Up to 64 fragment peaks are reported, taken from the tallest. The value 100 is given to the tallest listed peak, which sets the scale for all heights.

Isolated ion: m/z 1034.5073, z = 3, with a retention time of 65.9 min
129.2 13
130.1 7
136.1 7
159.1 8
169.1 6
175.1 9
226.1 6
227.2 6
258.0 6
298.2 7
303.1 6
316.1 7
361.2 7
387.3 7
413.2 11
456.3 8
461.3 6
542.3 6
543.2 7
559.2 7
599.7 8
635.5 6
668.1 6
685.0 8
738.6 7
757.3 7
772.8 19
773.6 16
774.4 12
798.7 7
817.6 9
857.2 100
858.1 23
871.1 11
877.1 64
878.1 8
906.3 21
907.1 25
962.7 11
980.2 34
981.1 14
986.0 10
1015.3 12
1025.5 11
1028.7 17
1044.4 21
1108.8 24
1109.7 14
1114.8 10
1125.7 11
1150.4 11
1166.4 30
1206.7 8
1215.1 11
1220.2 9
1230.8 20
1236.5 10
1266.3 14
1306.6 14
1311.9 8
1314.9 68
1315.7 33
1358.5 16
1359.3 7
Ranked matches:
#1 LSDASPAEDEQFVPAPLNVAETSSSVRER (0.99)
Formula: C131H209N37O50 | Precursor error: +1.7 ppm | Matched intensity: 53% | Backbone bonds with an ion: 15 of 28 | Protein match: Kinectin (Ktn1, Q61595) | Protein's organism: Mus musculus | Precursor neutral mass: 3100.500 Da | Residues the ladder does not order: L1-D3, F12-V13, P14-A15, P16-L17, N18-E21, T22-S25, V26-E28
Fragment annotation: 175.1 -> y(1) | 559.2 -> y(4) | 461.3 -> y(8)²⁺ | 668.1 -> y(12)²⁺ | 772.8 -> y(14)²⁺ | 857.2 -> y(16)²⁺ | 980.2 -> y(18)²⁺ | 1044.4 -> y(19)²⁺ | 1108.8 -> y(20)²⁺ | 1166.4 -> y(21)²⁺ | 1230.8 -> y(22)²⁺ | 1266.3 -> y(23)²⁺ | 1314.9 -> y(24)²⁺ | 877.1 -> y(24)³⁺ | 1358.5 -> y(25)²⁺ | 316.1 -> b(3) | 387.3 -> b(4) | 1015.3 -> b(10) | 542.3 -> y(4)-NH3 | 298.2 -> b(3)-H2O | 456.3 -> b(5)-H2O | 543.2 -> a(6) | 1028.7 -> precursor-H2O³⁺

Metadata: The sample analysed here came from Mus musculus. Sample conditions: strain: TX1072 female embryonic stem cell line or derived clone; material: embryonic stem cell nuclear extract; extract: anti-FLAG immunoprecipitation, on-bead digest. The proteins were cleaved with trypsin. Peptides were fragmented with HCD and the spectra were recorded on Orbitrap Fusion. Expect fragment mass errors of up to 0.5 m/z.